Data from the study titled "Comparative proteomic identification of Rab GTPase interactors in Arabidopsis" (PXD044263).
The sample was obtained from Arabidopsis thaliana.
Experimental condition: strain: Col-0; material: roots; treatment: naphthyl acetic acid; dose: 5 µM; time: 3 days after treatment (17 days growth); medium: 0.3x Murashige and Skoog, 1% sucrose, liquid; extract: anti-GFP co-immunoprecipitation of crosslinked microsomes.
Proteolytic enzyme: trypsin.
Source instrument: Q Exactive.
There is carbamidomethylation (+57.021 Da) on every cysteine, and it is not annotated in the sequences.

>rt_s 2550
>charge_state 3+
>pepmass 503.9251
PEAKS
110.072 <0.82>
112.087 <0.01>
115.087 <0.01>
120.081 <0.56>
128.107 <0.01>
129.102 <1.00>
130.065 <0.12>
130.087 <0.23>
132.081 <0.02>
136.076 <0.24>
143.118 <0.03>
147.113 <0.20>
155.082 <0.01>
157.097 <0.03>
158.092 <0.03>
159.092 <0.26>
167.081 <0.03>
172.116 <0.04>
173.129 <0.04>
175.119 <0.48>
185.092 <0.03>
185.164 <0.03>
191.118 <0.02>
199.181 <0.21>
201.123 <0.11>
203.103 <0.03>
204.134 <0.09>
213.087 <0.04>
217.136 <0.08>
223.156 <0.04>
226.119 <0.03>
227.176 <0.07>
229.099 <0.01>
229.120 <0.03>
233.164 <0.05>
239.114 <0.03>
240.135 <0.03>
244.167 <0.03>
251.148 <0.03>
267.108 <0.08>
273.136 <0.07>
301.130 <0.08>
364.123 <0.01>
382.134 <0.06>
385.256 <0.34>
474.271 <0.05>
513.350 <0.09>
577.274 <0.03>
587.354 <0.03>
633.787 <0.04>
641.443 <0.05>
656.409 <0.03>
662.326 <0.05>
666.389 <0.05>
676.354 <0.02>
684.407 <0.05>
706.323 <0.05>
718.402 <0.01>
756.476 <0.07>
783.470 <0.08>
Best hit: HEDWWDKKPLR, 99%
Modifications: none; Chemical formula: C70H100N20O18; Calculated monoisotopic mass: 1508.7524 Da; Mass error: +0.7 ppm; Matched intensity: 36%; Bonds covered: 7 of 10; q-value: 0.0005; Protein: Nuclear transport factor 2 (NTF2) family protein (MUK11.15, Q9FMC7); Precursor neutral mass: 1508.753 Da; Order not shown by the fragments: H1-E2, P9-L10
Fragment ions: y1+ +R (175.119), y3+ +PL (385.256), y4+ +K (513.350), y5+ +K (641.443), y6+ +D (756.476), b2+ +HE (267.108), b3+ +D (382.134), y1-NH3+ (158.092), b3-H2O+ (364.123), a2+ (239.114), immonium H (110.072), immonium R-NH3 (112.087), immonium W (159.092)